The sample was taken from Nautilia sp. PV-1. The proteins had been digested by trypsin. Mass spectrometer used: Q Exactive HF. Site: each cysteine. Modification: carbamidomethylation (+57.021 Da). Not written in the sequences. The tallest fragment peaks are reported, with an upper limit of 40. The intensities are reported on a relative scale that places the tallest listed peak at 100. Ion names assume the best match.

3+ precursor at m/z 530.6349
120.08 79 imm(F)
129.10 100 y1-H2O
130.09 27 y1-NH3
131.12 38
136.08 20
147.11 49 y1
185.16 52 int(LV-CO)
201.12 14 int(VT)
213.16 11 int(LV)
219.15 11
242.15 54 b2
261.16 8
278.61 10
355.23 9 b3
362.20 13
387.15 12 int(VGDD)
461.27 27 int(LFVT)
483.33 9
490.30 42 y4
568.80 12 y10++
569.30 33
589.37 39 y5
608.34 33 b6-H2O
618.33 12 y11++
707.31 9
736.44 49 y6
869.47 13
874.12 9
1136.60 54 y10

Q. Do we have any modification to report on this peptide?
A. No, nothing to report.

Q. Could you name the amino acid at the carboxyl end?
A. Lysine, symbol K.

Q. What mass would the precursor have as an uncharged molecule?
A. With 1.00728 as the proton mass, (m/z − 1.00728) × 3 = 1588.883 Da.

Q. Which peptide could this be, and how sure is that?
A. IQLVGDDLFVTNKK
ID confidence: 99%

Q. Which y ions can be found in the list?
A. y1, y4, y5, y6, y10 and y11.